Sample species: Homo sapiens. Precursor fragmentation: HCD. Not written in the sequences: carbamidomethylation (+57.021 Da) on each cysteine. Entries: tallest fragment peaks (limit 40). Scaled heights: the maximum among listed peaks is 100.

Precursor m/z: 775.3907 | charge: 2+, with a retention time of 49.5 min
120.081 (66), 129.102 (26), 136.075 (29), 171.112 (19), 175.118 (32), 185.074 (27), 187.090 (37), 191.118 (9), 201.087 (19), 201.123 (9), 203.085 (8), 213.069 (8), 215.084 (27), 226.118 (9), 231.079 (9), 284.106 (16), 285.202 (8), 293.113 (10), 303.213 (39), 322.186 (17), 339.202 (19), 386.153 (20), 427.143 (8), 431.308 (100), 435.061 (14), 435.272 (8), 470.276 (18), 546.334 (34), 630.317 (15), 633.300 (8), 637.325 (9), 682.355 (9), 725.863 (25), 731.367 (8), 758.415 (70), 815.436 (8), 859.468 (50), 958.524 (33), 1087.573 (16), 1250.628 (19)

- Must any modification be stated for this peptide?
  Modifications to report: none.

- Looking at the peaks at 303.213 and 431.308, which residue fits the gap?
  Here the gap is 128.095, a match for lysine (K) with its residue mass of 128.095.

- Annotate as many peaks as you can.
  - y1-H2O+, 129.102
- imm(Y), 136.075
- b2+, 171.112
- int. AE, 201.087
- int. VT, 201.123
- y2-H2O+, 285.202
- int. EY, 293.113
- y2+, 303.213
- y3+, 431.308
- y4+, 546.334
- y12++, 725.863
- y6+, 758.415
- y7+, 859.468
- y8+, 958.524
- y9+, 1087.573
- y10+, 1250.628

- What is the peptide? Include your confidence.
  VAEYEVTPDDKRK
Confidence: fairly confident, 90%

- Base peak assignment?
  The ion y3+ gives the peak at m/z 431.308; it corresponds to the last 3 residues (KRK), charge 1+.

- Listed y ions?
  y2, y3, y4, y6, y7, y8, y9, y10 and y12.